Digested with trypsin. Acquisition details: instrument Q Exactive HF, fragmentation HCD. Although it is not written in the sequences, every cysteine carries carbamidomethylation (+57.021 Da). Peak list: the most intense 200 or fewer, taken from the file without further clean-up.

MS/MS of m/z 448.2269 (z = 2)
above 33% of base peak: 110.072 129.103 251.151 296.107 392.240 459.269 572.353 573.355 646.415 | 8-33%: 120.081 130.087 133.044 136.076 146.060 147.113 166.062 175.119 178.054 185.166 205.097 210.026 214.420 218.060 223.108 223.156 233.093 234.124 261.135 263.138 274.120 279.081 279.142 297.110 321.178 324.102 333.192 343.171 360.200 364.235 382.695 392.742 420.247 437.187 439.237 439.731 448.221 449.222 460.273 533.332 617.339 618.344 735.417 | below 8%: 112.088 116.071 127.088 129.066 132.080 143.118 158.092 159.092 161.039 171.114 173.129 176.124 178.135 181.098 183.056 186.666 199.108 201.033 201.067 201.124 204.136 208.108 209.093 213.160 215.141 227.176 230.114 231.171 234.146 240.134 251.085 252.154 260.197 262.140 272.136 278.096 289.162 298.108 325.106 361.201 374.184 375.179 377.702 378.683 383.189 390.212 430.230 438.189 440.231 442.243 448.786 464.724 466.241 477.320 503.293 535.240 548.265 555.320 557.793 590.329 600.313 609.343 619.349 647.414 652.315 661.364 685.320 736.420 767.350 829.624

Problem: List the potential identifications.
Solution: CYLVANR
Probability correct: 99%

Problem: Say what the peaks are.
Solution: Imm-R-NH3 112.088 | a1 133.044 | Imm-Y 136.076 | y1-NH3 158.092 | y1 175.119 | y1 13C 176.124 | y2-NH3 272.136 | y2 289.162 | a2 296.107 | a2 13C 297.110 | b2 324.102 | b2 13C 325.106 | y3-NH3 343.171 | y3 360.200 | y3 13C 361.201 | b3 437.187 | b3 13C 438.189 | y4-NH3 442.243 | y4 459.269 | y4 13C 460.273 | y5 572.353 | y5 13C 573.355 | y6 735.417 | y6 13C 736.420

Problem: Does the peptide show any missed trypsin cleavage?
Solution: No.

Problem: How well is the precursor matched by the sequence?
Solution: Against the calculated m/z of 448.2264, the error is +1.2 ppm.

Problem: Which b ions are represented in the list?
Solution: b2 and b3.